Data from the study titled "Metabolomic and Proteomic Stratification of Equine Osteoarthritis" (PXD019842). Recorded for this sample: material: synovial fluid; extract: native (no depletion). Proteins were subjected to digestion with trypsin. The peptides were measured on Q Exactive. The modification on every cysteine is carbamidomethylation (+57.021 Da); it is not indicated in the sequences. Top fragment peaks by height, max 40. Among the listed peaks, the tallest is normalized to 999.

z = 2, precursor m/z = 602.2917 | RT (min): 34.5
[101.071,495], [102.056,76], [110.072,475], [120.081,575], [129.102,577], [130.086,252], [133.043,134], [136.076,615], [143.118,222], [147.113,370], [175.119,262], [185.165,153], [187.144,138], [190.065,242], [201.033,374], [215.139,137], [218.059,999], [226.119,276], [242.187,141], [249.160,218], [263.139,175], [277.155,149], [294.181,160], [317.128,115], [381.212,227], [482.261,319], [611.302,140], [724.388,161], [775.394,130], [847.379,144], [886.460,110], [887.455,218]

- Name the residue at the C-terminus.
  Lysine, i.e. K.

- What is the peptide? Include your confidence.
  GCVYLQ(deam)TSFK [99%]

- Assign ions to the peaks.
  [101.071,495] none, [102.056,76] none, [110.072,475] none, [120.081,575] imm(F), [129.102,577] y1-H2O, [130.086,252] y1-NH3, [133.043,134] imm(C(cam)), [136.076,615] imm(Y), [143.118,222] none, [147.113,370] y1, [175.119,262] none, [185.165,153] none, [187.144,138] none, [190.065,242] a2, [201.033,374] none, [215.139,137] none, [218.059,999] b2, [226.119,276] none, [242.187,141] none, [249.160,218] none, [263.139,175] internal VY, [277.155,149] y2-NH3, [294.181,160] y2, [317.128,115] b3, [381.212,227] y3, [482.261,319] y4, [611.302,140] y5, [724.388,161] y6, [775.394,130] none, [847.379,144] none, [886.460,110] none, [887.455,218] y7

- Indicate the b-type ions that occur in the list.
  b2 and b3.